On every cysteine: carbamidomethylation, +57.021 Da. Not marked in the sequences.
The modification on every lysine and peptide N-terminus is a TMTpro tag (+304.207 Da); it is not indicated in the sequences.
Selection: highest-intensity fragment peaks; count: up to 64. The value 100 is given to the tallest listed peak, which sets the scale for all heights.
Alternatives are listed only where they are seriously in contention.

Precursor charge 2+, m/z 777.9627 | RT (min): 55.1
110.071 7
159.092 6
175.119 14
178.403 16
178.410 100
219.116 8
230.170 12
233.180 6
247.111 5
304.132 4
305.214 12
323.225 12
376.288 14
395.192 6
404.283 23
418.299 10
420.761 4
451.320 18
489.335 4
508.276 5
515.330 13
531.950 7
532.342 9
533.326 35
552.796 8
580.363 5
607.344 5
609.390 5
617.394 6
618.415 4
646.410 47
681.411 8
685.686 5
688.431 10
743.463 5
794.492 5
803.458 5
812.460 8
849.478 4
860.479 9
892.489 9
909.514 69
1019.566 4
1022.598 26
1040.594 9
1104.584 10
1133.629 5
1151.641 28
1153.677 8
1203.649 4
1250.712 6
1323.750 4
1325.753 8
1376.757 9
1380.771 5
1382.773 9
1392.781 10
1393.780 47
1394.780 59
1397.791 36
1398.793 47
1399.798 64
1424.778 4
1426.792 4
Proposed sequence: VELPPAELVQR (confidence 0.99)
PTMs: only the fixed ones
Calculated monoisotopic mass: 1553.9102 Da
Mass error: +0.4 ppm
Backbone bonds with an ion: 7 of 10
Source protein: SURP and G-patch domain-containing protein 1 (SUGP1, Q8IWZ8)
Location: 394-404
Protein's organism: Homo sapiens
What each peak is:
- 909.514: y8
- 646.410: b3
- 533.326: b2
- 1151.641: y10
- 1022.598: y9
- 404.283: b1
- 175.119: y1
- 376.288: a1
- 515.330: y4
- 305.214: cleaved tag
- 1040.594: b7
- 892.489: y8-NH3
- 812.460: y7
- 1153.677: b8
- 395.192: internal-PPAE
- 743.463: b4
- 508.276: internal-PPAEL
- 607.344: internal-PPAELV
- 1133.629: y10-H2O
- 618.415: a3

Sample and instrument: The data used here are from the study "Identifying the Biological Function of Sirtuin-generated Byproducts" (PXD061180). Organism(s): Homo sapiens. Digested with trypsin. The measurements used Orbitrap Fusion Lumos as the mass spectrometer and HCD for fragmentation.